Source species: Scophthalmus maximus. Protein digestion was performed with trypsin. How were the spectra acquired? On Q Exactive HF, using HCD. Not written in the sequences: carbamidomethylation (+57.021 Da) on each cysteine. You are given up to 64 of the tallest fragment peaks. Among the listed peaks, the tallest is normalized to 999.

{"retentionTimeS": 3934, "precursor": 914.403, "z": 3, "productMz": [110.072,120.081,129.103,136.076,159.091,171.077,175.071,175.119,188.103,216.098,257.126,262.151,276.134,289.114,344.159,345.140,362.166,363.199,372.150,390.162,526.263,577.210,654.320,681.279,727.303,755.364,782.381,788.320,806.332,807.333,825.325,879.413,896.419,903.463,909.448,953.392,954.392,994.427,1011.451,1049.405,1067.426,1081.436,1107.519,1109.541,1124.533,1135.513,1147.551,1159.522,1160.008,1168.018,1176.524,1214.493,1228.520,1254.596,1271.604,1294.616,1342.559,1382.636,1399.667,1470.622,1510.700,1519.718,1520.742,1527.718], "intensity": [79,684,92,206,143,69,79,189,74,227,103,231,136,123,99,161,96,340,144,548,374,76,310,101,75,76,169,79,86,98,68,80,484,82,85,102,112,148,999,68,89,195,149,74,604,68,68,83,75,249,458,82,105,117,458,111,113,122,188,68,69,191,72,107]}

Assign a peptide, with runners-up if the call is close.
SSNTPN(deam)GFCTFQQFLDNQQYTSR (good)

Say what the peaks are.
120.081 → immonium F
136.076 → immonium Y
175.071 → b2
175.119 → y1
188.103 → int. NT-CO
216.098 → int. NT
257.126 → int. QQ
262.151 → y2
276.134 → int. FQ
289.114 → b3
362.166 → a4
363.199 → y3
372.150 → b4-H2O
390.162 → b4
526.263 → y4
577.210 → int. PN(deam)GFC
654.320 → y5
755.364 → y12-H2O(2+)
782.381 → y6
788.320 → b8-H2O
806.332 → b8
879.413 → y14-H2O(2+)
896.419 → y7
994.427 → y8-NH3
1011.451 → y8
1049.405 → b10-H2O
1107.519 → y9-NH3
1124.533 → y9
1168.018 → y19-NH3(2+)
1176.524 → y19(2+)
1271.604 → y10
1382.636 → y11-NH3
1399.667 → y11
1510.700 → y12-NH3
1527.718 → y12

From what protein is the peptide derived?
phosphoethanolamine N-methyltransferase (F2P81_008015, A0A6A4T721), residues 220 to 242 (shared; other genes: 2).